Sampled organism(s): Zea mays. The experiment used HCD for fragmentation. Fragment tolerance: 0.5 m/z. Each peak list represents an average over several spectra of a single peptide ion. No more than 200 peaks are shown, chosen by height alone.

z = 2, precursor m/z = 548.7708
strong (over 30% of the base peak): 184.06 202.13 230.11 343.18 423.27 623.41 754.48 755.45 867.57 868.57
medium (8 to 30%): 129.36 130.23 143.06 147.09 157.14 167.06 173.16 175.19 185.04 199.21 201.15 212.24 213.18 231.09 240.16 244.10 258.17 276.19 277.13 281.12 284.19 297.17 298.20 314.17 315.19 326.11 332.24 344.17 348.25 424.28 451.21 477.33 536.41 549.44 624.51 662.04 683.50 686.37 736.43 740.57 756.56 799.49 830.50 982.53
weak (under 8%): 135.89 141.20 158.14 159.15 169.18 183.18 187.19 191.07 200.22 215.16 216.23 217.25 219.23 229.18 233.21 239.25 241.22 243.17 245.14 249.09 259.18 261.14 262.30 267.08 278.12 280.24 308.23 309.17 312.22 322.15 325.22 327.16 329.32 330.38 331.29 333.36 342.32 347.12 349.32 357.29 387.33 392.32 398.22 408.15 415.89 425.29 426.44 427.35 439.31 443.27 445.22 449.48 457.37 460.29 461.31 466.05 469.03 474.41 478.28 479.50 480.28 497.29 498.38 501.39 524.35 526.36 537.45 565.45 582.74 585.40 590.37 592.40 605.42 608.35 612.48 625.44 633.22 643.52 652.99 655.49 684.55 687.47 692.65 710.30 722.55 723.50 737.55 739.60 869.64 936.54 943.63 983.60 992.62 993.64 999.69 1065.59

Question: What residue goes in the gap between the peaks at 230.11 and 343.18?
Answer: The difference is 113.07, which corresponds to leucine or isoleucine (L/I), residue mass 113.08.

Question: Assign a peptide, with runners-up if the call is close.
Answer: NDIMSLFEK
Posterior probability: 0.99

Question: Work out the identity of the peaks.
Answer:
y(6): 754.48
b(2): 230.11
y(6) 13C: 755.45
y(5): 623.41
b(3): 343.18
a(2): 202.13
y(3): 423.27
y(7): 867.57
y(5) 13C: 624.51
y(1): 147.09
y(2)-H2O: 258.17
y(2): 276.19
y(4): 536.41
y(3) 13C: 424.28
b(3)-NH3: 326.11
y(8): 982.53
y(6)-H2O: 736.43
b(3)-H2O: 325.22
y(4) 13C: 537.45
y(8) 13C: 983.60

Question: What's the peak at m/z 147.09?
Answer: Ion y(1) is the peak at m/z 147.09: the last residue (K), charge 1+.

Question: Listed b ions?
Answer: b2 and b3.

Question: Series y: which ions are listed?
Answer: y1, y2, y3, y4, y5, y6, y7 and y8.